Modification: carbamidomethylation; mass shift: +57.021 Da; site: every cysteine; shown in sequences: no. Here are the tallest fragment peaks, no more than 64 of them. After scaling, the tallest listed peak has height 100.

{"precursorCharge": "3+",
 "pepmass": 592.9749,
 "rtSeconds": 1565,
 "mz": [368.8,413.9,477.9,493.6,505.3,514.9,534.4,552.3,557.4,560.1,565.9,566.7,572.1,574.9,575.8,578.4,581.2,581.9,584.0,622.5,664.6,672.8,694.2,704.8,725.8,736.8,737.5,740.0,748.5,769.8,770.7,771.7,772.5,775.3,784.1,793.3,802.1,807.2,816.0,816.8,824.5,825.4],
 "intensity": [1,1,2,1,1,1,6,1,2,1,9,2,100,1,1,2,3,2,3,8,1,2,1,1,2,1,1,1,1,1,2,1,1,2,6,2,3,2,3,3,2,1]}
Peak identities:
mz,ion
534.4,y5
622.5,b12++
816.0,b16++
Top hit: IGRGPVRM(ox)TGSDTQSAK, 0.90
Formula: C71H125N25O26S | Calculated mass: 1775.8948 Da | Precursor error: +4.5 ppm | Bond coverage: 2 of 16 | Organism: Rhizobium leguminosarum | Neutral mass: 1775.903 Da

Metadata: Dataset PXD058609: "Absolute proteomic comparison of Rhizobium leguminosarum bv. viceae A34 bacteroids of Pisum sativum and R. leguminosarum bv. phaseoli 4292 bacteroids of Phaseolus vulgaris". Bacteroid proteomes of near isogenic Rhizobium leguminosarum strains were compared between pea nodules (bv. viciae A34) and common bean nodules (bv. phaseoli 4292). Absolute protein abundance was measured with a Hi3 spike-in standard, using three biological replicates each run three times. Sample conditions: material: root nodule bacteroids. Proteins were proteolysed with trypsin. The instrument was LTQ Orbitrap, and the fragmentation method was CID. MS2 resolution: low (0.5 m/z tolerance).